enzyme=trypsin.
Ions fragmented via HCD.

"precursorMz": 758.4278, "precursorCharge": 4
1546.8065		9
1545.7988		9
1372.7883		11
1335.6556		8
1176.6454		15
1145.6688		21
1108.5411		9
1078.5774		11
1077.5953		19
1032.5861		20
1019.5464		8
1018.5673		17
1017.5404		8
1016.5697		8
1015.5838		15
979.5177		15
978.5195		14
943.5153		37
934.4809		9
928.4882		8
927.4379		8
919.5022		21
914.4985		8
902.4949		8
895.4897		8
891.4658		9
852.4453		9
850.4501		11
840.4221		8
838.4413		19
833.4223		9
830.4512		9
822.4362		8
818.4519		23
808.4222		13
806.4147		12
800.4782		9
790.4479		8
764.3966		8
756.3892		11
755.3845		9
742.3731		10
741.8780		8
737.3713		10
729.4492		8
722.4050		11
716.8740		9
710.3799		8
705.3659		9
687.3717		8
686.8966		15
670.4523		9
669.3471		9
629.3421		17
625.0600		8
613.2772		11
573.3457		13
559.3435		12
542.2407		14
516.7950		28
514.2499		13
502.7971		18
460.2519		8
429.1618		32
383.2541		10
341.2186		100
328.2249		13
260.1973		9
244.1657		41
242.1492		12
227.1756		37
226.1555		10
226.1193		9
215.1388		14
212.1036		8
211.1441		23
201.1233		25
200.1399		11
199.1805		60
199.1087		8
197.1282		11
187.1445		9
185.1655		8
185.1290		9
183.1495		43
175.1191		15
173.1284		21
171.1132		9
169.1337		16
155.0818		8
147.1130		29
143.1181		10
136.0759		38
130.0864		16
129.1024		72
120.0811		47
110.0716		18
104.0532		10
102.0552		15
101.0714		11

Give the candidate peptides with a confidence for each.
1. IITPLNKDHIPITDSPVVVQQHMLPPK, 0.99

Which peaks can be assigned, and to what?
m/z 341.2186: y3
m/z 129.1024: y1-H2O
m/z 199.1805: a2
m/z 183.1495: int PL-CO
m/z 244.1657: y2
m/z 227.1756: b2
m/z 943.5153: y17 2+
m/z 147.1130: y1
m/z 516.7950: b9 2+
m/z 211.1441: int PL
m/z 919.5022: b17-NH3 2+
m/z 1145.6688: b10
m/z 1032.5861: b9
m/z 1077.5953: y9
m/z 838.4413: y15 2+
m/z 110.0716: H immonium
m/z 1018.5673: b19-NH3 2+
m/z 629.3421: y17 3+
m/z 130.0864: y1-NH3
m/z 169.1337: int PV-CO
m/z 1176.6454: y10
m/z 979.5177: y8 isotope
m/z 686.8966: y12 2+
m/z 215.1388: int IT
m/z 978.5195: y8
m/z 514.2499: int PITDS
m/z 573.3457: b10 2+
m/z 328.2249: b3
m/z 850.4501: y7
m/z 1372.7883: y12
m/z 722.4050: y6
m/z 101.0714: Q immonium
m/z 197.1282: int PV
m/z 226.1555: y2-H2O
m/z 104.0532: M immonium
m/z 171.1132: y3 2+
m/z 833.4223: y7-NH3
m/z 705.3659: y6-NH3
m/z 187.1445: int IT-CO
m/z 199.1087: int TP

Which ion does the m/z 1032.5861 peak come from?
Peak m/z 1032.5861 -> b9: the first 9 residues (IITPLNKDH), charge 1+.

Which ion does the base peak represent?
The m/z 341.2186 peak is y3, meaning the last 3 residues (PPK), charge 1+.

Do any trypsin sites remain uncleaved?
The chain stayed uncut after K7, which makes 1.